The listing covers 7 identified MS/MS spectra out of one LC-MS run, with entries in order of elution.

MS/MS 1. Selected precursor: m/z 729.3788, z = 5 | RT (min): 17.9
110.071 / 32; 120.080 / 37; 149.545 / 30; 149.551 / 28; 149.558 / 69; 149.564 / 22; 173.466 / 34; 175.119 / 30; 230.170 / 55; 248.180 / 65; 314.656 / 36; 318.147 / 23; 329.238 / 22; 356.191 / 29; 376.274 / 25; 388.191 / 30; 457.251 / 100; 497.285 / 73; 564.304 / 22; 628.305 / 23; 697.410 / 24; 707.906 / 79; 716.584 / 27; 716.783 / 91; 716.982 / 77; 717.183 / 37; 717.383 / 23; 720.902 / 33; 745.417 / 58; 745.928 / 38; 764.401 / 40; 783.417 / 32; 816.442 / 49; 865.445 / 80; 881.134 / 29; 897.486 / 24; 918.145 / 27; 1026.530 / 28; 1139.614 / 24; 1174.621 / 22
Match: (+229.16)-M(+15.99)GGHFVQGHVDTTAEIIDK(+229.16)RPDGNAVTFR - very likely, 90%
Mods: a TMT 6/10/11-plex tag on the N-terminus, oxidation on M1 and a TMT 6/10/11-plex tag on K19 | Stretches of unproven order: M1-H4, V6-Q7, G8-H9, D11-D18, K19-D22, G23-F28
Explained peaks:
110.071 / 32 = H immonium; 120.080 / 37 = F immonium; 149.545 / 30 = unknown; 149.551 / 28 = unknown; 149.558 / 69 = unknown; 149.564 / 22 = unknown; 173.466 / 34 = unknown; 175.119 / 30 = y1; 230.170 / 55 = cleaved tag; 248.180 / 65 = unknown; 314.656 / 36 = b4^2; 318.147 / 23 = unknown; 329.238 / 22 = unknown; 356.191 / 29 = unknown; 376.274 / 25 = unknown; 388.191 / 30 = b5^2; 457.251 / 100 = unknown; 497.285 / 73 = y11^3; 564.304 / 22 = b4-CH4SO; 628.305 / 23 = b4; 697.410 / 24 = unknown; 707.906 / 79 = unknown; 716.584 / 27 = precursor-CH4SO^5; 716.783 / 91 = precursor-CH4SO^5 iso1; 716.982 / 77 = precursor-CH4SO^5 iso2; 717.183 / 37 = precursor-CH4SO^5 iso3; 717.383 / 23 = unknown; 720.902 / 33 = unknown; 745.417 / 58 = y11^2; 745.928 / 38 = unknown; 764.401 / 40 = y7; 783.417 / 32 = y19^3; 816.442 / 49 = y20^3; 865.445 / 80 = unknown; 881.134 / 29 = y22^3; 897.486 / 24 = unknown; 918.145 / 27 = unknown; 1026.530 / 28 = unknown; 1139.614 / 24 = unknown; 1174.621 / 22 = y19^2

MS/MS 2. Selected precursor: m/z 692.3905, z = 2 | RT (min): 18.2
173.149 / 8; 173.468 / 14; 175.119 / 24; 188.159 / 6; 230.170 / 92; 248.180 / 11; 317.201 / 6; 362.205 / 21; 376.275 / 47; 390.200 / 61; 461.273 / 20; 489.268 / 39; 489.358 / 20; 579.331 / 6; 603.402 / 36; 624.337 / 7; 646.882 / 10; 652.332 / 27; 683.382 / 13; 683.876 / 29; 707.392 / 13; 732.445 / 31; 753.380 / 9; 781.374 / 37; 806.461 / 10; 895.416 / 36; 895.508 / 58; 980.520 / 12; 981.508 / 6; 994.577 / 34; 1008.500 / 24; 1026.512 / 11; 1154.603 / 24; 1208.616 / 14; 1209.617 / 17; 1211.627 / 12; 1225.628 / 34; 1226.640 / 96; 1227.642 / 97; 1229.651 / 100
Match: (+229.16)-C(+57.02)VYENLK(+229.16) - near certain, 99%
Mods: a TMT 6/10/11-plex tag on the N-terminus, carbamidomethylation on C1 and a TMT 6/10/11-plex tag on K7 | Stretches of unproven order: none
Explained peaks:
173.149 / 8 = unknown; 173.468 / 14 = unknown; 175.119 / 24 = unknown; 188.159 / 6 = unknown; 230.170 / 92 = cleaved tag; 248.180 / 11 = unknown; 317.201 / 6 = unknown; 362.205 / 21 = a1; 376.275 / 47 = y1; 390.200 / 61 = b1; 461.273 / 20 = a2; 489.268 / 39 = b2; 489.358 / 20 = y2; 579.331 / 6 = unknown; 603.402 / 36 = y3; 624.337 / 7 = a3; 646.882 / 10 = unknown; 652.332 / 27 = b3; 683.382 / 13 = precursor-H2O^2; 683.876 / 29 = precursor-NH3^2; 707.392 / 13 = unknown; 732.445 / 31 = y4; 753.380 / 9 = a4; 781.374 / 37 = b4; 806.461 / 10 = unknown; 895.416 / 36 = b5; 895.508 / 58 = y5; 980.520 / 12 = unknown; 981.508 / 6 = unknown; 994.577 / 34 = y6; 1008.500 / 24 = b6; 1026.512 / 11 = unknown; 1154.603 / 24 = unknown; 1208.616 / 14 = unknown; 1209.617 / 17 = unknown; 1211.627 / 12 = unknown; 1225.628 / 34 = unknown; 1226.640 / 96 = unknown; 1227.642 / 97 = unknown; 1229.651 / 100 = unknown

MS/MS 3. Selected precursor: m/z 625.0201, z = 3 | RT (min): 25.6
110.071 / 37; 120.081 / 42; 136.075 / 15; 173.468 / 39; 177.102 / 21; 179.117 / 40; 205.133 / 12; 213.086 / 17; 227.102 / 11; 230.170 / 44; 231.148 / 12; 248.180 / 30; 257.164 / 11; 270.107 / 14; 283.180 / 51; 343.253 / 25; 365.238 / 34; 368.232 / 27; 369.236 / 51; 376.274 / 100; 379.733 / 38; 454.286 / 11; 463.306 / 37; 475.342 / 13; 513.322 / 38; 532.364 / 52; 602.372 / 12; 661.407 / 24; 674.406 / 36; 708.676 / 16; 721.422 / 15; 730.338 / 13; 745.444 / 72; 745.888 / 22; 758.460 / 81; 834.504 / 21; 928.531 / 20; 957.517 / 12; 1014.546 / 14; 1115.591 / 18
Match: (+229.16)-LPSFAPDGTPEGVK(+229.16) - near certain, 99%
Mods: a TMT 6/10/11-plex tag on the N-terminus and a TMT 6/10/11-plex tag on K14 | Stretches of unproven order: P2-F4, P6-D7
Explained peaks:
110.071 / 37 = unknown; 120.081 / 42 = F immonium; 136.075 / 15 = unknown; 173.468 / 39 = unknown; 177.102 / 21 = unknown; 179.117 / 40 = unknown; 205.133 / 12 = unknown; 213.086 / 17 = int PD; 227.102 / 11 = int PE; 230.170 / 44 = cleaved tag; 231.148 / 12 = unknown; 248.180 / 30 = unknown; 257.164 / 11 = unknown; 270.107 / 14 = int PDG; 283.180 / 51 = unknown; 343.253 / 25 = b1; 365.238 / 34 = unknown; 368.232 / 27 = unknown; 369.236 / 51 = unknown; 376.274 / 100 = y1; 379.733 / 38 = y5^2; 454.286 / 11 = unknown; 463.306 / 37 = unknown; 475.342 / 13 = y2; 513.322 / 38 = unknown; 532.364 / 52 = y3; 602.372 / 12 = unknown; 661.407 / 24 = y4; 674.406 / 36 = b4; 708.676 / 16 = unknown; 721.422 / 15 = unknown; 730.338 / 13 = unknown; 745.444 / 72 = b5; 745.888 / 22 = unknown; 758.460 / 81 = y5; 834.504 / 21 = unknown; 928.531 / 20 = unknown; 957.517 / 12 = b7; 1014.546 / 14 = b8; 1115.591 / 18 = b9

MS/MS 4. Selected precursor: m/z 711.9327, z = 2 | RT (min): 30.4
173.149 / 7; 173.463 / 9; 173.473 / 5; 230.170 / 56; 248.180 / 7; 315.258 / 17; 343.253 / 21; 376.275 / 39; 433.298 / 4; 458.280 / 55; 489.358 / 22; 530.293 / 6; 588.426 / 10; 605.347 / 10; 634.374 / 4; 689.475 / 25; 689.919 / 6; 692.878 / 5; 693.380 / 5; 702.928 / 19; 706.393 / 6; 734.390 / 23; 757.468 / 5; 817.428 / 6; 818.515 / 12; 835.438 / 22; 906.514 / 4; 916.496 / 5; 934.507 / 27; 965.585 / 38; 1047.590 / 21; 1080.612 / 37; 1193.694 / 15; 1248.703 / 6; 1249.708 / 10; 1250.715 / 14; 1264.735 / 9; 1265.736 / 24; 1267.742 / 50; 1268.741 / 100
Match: (+229.16)-IDFETVLK(+229.16) - near certain, 99%
Mods: a TMT 6/10/11-plex tag on the N-terminus and a TMT 6/10/11-plex tag on K8 | Stretches of unproven order: none
Explained peaks:
173.149 / 7 = unknown; 173.463 / 9 = unknown; 173.473 / 5 = unknown; 230.170 / 56 = cleaved tag; 248.180 / 7 = unknown; 315.258 / 17 = a1; 343.253 / 21 = b1; 376.275 / 39 = y1; 433.298 / 4 = unknown; 458.280 / 55 = b2; 489.358 / 22 = y2; 530.293 / 6 = unknown; 588.426 / 10 = y3; 605.347 / 10 = b3; 634.374 / 4 = unknown; 689.475 / 25 = y4; 689.919 / 6 = unknown; 692.878 / 5 = unknown; 693.380 / 5 = unknown; 702.928 / 19 = precursor-H2O^2; 706.393 / 6 = a4; 734.390 / 23 = b4; 757.468 / 5 = unknown; 817.428 / 6 = b5-H2O; 818.515 / 12 = y5; 835.438 / 22 = b5; 906.514 / 4 = a6; 916.496 / 5 = b6-H2O; 934.507 / 27 = b6; 965.585 / 38 = y6; 1047.590 / 21 = b7; 1080.612 / 37 = y7; 1193.694 / 15 = unknown; 1248.703 / 6 = unknown; 1249.708 / 10 = unknown; 1250.715 / 14 = unknown; 1264.735 / 9 = unknown; 1265.736 / 24 = unknown; 1267.742 / 50 = unknown; 1268.741 / 100 = unknown

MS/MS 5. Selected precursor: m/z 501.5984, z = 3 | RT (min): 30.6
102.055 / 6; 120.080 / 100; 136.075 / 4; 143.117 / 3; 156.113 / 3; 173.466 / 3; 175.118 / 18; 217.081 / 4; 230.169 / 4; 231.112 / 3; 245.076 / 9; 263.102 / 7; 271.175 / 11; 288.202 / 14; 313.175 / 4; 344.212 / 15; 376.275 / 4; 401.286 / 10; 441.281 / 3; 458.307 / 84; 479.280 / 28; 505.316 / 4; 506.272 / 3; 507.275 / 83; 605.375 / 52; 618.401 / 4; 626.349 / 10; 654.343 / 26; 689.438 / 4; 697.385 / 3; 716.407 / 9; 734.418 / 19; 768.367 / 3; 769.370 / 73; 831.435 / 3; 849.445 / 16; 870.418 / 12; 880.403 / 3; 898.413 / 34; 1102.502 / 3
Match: (+229.16)-GGYFDEFGIIR - near certain, 99%
Mods: a TMT 6/10/11-plex tag on the N-terminus | Stretches of unproven order: G1-G2
Explained peaks:
102.055 / 6 = E immonium; 120.080 / 100 = F immonium; 136.075 / 4 = Y immonium; 143.117 / 3 = unknown; 156.113 / 3 = unknown; 173.466 / 3 = unknown; 175.118 / 18 = y1; 217.081 / 4 = int DE-CO; 230.169 / 4 = cleaved tag; 231.112 / 3 = unknown; 245.076 / 9 = int DE; 263.102 / 7 = int FD; 271.175 / 11 = y2-NH3; 288.202 / 14 = y2; 313.175 / 4 = unknown; 344.212 / 15 = b2; 376.275 / 4 = unknown; 401.286 / 10 = y3; 441.281 / 3 = y4-NH3; 458.307 / 84 = y4; 479.280 / 28 = a3; 505.316 / 4 = unknown; 506.272 / 3 = unknown; 507.275 / 83 = b3; 605.375 / 52 = y5; 618.401 / 4 = unknown; 626.349 / 10 = a4; 654.343 / 26 = b4; 689.438 / 4 = unknown; 697.385 / 3 = unknown; 716.407 / 9 = y6-H2O; 734.418 / 19 = y6; 768.367 / 3 = unknown; 769.370 / 73 = b5; 831.435 / 3 = y7-H2O; 849.445 / 16 = y7; 870.418 / 12 = a6; 880.403 / 3 = b6-H2O; 898.413 / 34 = b6; 1102.502 / 3 = b8

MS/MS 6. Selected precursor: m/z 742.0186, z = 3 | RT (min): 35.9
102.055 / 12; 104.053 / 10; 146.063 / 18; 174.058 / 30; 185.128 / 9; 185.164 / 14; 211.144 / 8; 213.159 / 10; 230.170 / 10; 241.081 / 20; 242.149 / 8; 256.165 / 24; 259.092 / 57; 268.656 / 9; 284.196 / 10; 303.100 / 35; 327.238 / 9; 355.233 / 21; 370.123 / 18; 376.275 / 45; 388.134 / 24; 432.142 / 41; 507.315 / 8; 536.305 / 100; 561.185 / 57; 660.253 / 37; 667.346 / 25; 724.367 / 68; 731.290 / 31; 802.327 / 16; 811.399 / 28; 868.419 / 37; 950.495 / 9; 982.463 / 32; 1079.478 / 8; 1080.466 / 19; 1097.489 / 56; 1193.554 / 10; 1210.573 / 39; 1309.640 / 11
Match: (+42.01)-MEEEVAALVIDNGSGMC(+57.02)K(+229.16) - near certain, 99%
Mods: acetylation on the N-terminus, carbamidomethylation on C17 and a TMT 6/10/11-plex tag on K18 | Stretches of unproven order: none
Explained peaks:
102.055 / 12 = E immonium; 104.053 / 10 = M immonium; 146.063 / 18 = a1; 174.058 / 30 = b1; 185.128 / 9 = int AL; 185.164 / 14 = int LV-CO; 211.144 / 8 = unknown; 213.159 / 10 = int LV; 230.170 / 10 = cleaved tag; 241.081 / 20 = int EE-H2O; 242.149 / 8 = int VAA; 256.165 / 24 = int AAL; 259.092 / 57 = int EE; 268.656 / 9 = y2^2; 284.196 / 10 = int ALV; 303.100 / 35 = b2; 327.238 / 9 = unknown; 355.233 / 21 = int VAAL; 370.123 / 18 = int EEE-H2O; 376.275 / 45 = y1; 388.134 / 24 = int EEE; 432.142 / 41 = b3; 507.315 / 8 = unknown; 536.305 / 100 = y2; 561.185 / 57 = b4; 660.253 / 37 = b5; 667.346 / 25 = y3; 724.367 / 68 = y4; 731.290 / 31 = b6; 802.327 / 16 = b7; 811.399 / 28 = y5; 868.419 / 37 = y6; 950.495 / 9 = unknown; 982.463 / 32 = y7; 1079.478 / 8 = y8-H2O; 1080.466 / 19 = y8-NH3; 1097.489 / 56 = y8; 1193.554 / 10 = y9-NH3; 1210.573 / 39 = y9; 1309.640 / 11 = y10

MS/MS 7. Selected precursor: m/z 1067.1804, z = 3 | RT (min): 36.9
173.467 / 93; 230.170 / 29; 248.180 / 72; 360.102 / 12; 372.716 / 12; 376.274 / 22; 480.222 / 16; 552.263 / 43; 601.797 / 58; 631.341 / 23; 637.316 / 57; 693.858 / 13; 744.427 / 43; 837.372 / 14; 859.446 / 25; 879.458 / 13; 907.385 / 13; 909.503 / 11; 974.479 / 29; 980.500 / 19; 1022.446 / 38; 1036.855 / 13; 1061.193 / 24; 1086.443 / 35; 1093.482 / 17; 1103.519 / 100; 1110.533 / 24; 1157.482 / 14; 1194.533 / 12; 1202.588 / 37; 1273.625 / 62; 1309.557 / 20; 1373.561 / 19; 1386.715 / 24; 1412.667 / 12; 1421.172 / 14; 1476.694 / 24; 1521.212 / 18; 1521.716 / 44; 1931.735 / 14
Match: (+229.16)-QC(+57.02)IIDDEVALLDVLDTAGQEEYSAM(+15.99)R - very likely, 90%
Mods: a TMT 6/10/11-plex tag on the N-terminus, carbamidomethylation on C2 and oxidation on M25 | Stretches of unproven order: Q1-I3, L11-L14, D15-T16, G18-Y22, S23-R26
Explained peaks:
173.467 / 93 = unknown; 230.170 / 29 = cleaved tag; 248.180 / 72 = unknown; 360.102 / 12 = int DDE; 372.716 / 12 = unknown; 376.274 / 22 = unknown; 480.222 / 16 = y4; 552.263 / 43 = unknown; 601.797 / 58 = unknown; 631.341 / 23 = b3; 637.316 / 57 = unknown; 693.858 / 13 = unknown; 744.427 / 43 = b4; 837.372 / 14 = y7-CH4SO; 859.446 / 25 = b5; 879.458 / 13 = unknown; 907.385 / 13 = unknown; 909.503 / 11 = unknown; 974.479 / 29 = b6; 980.500 / 19 = unknown; 1022.446 / 38 = y9-CH4SO; 1036.855 / 13 = unknown; 1061.193 / 24 = unknown; 1086.443 / 35 = y9; 1093.482 / 17 = y10-CH4SO; 1103.519 / 100 = b7; 1110.533 / 24 = unknown; 1157.482 / 14 = y10; 1194.533 / 12 = y11-CH4SO; 1202.588 / 37 = b8; 1273.625 / 62 = b9; 1309.557 / 20 = y12-CH4SO; 1373.561 / 19 = y12; 1386.715 / 24 = b10; 1412.667 / 12 = unknown; 1421.172 / 14 = unknown; 1476.694 / 24 = unknown; 1521.212 / 18 = unknown; 1521.716 / 44 = y14-CH4SO; 1931.735 / 14 = unknown

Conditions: Source species: Thermochaetoides thermophila. Sample details: strain: CGMCC 3.17990; material: mycelium; medium: CCM medium; time: 3 days growth; temperature: 30, 50 and 55 °C mixed in one TMT set; fraction: 5. The proteins were cleaved with trypsin. Which instrument and fragmentation? Q Exactive Plus and HCD.